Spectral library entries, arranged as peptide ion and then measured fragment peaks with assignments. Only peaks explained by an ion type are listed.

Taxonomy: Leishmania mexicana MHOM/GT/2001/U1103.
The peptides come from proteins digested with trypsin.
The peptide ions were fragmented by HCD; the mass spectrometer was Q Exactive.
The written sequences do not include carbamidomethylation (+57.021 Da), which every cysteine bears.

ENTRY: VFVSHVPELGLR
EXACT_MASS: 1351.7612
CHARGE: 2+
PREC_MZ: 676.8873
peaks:
[209.139:8] [int HV-CO]
[219.149:34] [a2]
[225.098:17] [int SH]
[227.101:6] [int PE]
[237.135:6] [int HV]
[247.144:25] [b2]
[306.156:7] [int VSH-H2O]
[324.167:20] [int VSH]
[458.308:14] [y4]
[542.308:9] [a5]
[552.297:6] [b5-H2O]
[570.305:8] [b5]
[667.382:7] [y6-NH3]
[669.373:5] [b6]
[684.403:100] [y6]
[920.532:19] [y8]
[1007.563:30] [y9]
[1106.632:11] [y10]
ID confidence: near certain, 99%

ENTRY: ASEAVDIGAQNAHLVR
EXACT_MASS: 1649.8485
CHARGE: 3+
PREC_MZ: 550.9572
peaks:
[183.077:7] [int EA-H2O]
[189.087:9] [int SE-CO]
[199.071:15] [int SE-H2O]
[201.087:17] [int EA]
[201.123:52] [int DI-CO]
[215.102:11] [int VD]
[217.082:24] [int SE]
[229.118:13] [int DI]
[270.108:41] [b3-H2O]
[274.187:16] [y2]
[286.139:36] [int AVD]
[288.119:38] [b3]
[341.146:7] [b4-H2O]
[359.155:14] [b4]
[387.271:23] [y3]
[410.727:9] [y7-NH3++]
[483.266:13] [y9++]
[507.303:7] [y4-NH3]
[524.330:37] [y4]
[539.812:6] [y10++]
[595.369:23] [y5]
[709.410:52] [y6]
[820.444:12] [y7-NH3]
[837.469:34] [y7]
[908.505:21] [y8]
[948.500:14] [y9-NH3]
[965.527:100] [y9]
[1078.609:16] [y10]
[1193.642:19] [y11]
ID confidence: near certain, 99%

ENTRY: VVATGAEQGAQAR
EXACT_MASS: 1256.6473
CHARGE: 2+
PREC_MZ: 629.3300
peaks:
[199.144:60] [b2]
[201.087:6] [int AE]
[212.102:15] [int ATG-H2O]
[230.114:14] [int ATG]
[240.098:5] [int EQ-H2O]
[246.156:8] [y2]
[257.124:3] [int QGA]
[258.109:3] [int EQ]
[270.182:14] [b3]
[272.160:3] [int VAT]
[301.151:3] [int ATGA]
[357.187:3] [y3-NH3]
[359.155:3] [int TGAE]
[374.216:8] [y3]
[385.180:3] [int QGAQ]
[445.251:7] [y4]
[502.272:46] [y5]
[613.306:14] [y6-NH3]
[759.375:44] [y7]
[830.413:27] [y8]
[870.407:3] [y9-NH3]
[887.432:81] [y9]
[970.467:3] [y10-H2O]
[971.461:5] [y10-NH3]
[988.479:61] [y10]
[1041.505:12] [y11-H2O]
[1059.518:100] [y11]
ID confidence: near certain, 99%

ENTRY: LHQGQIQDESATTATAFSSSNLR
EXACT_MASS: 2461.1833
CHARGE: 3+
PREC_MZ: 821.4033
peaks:
[227.066:5] [int DE-H2O]
[244.092:11] [int QD]
[245.076:10] [int DE]
[251.150:41] [b2]
[379.210:19] [b3]
[489.279:5] [y4]
[564.289:28] [b5]
[576.311:30] [y5]
[646.314:4] [y6-NH3]
[663.341:56] [y6]
[677.373:31] [b6]
[805.429:22] [b7]
[810.410:100] [y7]
[881.445:57] [y8]
[920.460:14] [b8]
[982.494:70] [y9]
[1049.489:15] [b9]
[1053.527:31] [y10]
[1118.516:5] [b10-H2O]
[1136.551:22] [b10]
[1154.578:18] [y11]
[1189.567:6] [b11-H2O]
[1255.621:13] [y12]
ID confidence: near certain, 99%

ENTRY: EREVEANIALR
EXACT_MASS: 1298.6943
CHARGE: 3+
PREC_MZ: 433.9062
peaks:
[185.128:10] [int IA]
[269.124:14] [b2-NH3]
[271.177:15] [y2-NH3]
[286.151:15] [b2]
[288.203:40] [y2]
[342.213:8] [y3-NH3]
[359.240:100] [y3]
[387.198:14] [a3]
[397.183:15] [b3-H2O]
[398.166:7] [b3-NH3]
[415.193:31] [b3]
[472.324:36] [y4]
[486.269:25] [a4]
[496.251:17] [b4-H2O]
[514.262:33] [b4]
[569.340:15] [y5-NH3]
[586.367:26] [y5]
[615.309:25] [a5]
[625.295:11] [b5-H2O]
[640.375:18] [y6-NH3]
[643.304:66] [b5]
[657.406:11] [y6]
[686.348:13] [a6]
[714.343:22] [b6]
[800.391:16] [a7]
[810.376:12] [b7-H2O]
[811.362:10] [b7-NH3]
[828.384:45] [b7]
ID confidence: near certain, 99%